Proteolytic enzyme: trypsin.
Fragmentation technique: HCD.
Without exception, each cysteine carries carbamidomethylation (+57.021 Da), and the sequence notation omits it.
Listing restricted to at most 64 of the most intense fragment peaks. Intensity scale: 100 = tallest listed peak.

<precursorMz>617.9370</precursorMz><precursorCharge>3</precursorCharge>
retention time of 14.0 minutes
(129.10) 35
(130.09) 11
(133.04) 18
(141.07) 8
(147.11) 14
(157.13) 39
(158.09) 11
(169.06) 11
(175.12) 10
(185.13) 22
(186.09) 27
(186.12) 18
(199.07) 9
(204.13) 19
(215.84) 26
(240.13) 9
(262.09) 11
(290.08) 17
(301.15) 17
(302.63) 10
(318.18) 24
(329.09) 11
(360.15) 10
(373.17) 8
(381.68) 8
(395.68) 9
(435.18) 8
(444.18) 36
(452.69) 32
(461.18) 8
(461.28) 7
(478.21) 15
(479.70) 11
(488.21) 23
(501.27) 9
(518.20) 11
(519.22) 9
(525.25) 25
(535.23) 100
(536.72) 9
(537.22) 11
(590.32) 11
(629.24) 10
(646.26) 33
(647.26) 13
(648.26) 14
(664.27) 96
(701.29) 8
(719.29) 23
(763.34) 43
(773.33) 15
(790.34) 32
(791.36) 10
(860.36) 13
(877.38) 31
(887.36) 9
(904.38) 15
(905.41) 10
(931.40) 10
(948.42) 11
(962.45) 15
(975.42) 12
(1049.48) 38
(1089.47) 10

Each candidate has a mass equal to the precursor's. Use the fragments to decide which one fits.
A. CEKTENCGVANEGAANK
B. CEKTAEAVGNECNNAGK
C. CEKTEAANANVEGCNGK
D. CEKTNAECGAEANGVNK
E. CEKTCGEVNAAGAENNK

C, which is CEKTEAANANVEGCNGK. Series b and y, matched ions: 4 for A, 8 for B, 21 for C, 3 for D and 3 for E.

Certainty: very high
Fragment annotation: 147.11 = y1, 204.13 = y2, 318.18 = y3, 478.21 = y4, 535.23 = y5, 664.27 = y6, 763.34 = y7, 877.38 = y8, 948.42 = y9, 290.08 = b2, 519.22 = b4, 648.26 = b5, 719.29 = b6, 360.15 = b6²⁺, 790.34 = b7, 395.68 = b7²⁺, 904.38 = b8, 452.69 = b8²⁺, 975.42 = b9, 488.21 = b9²⁺, 1089.47 = b10, 129.10 = y1-H2O, 130.09 = y1-NH3, 186.12 = y2-H2O, 301.15 = y3-NH3, 461.18 = y4-NH3, 518.20 = y5-NH3, 646.26 = y6-H2O, 373.17 = y7-H2O²⁺, 860.36 = y8-NH3, 931.40 = y9-NH3, 701.29 = b6-H2O, 887.36 = b8-NH3, 444.18 = b8-NH3²⁺, 479.70 = b9-NH3²⁺, 536.72 = b10-NH3²⁺, 133.04 = a1, 262.09 = a2, 158.09 = int AN-CO, 186.09 = int AN, 537.22 = b10-NH3²⁺ iso1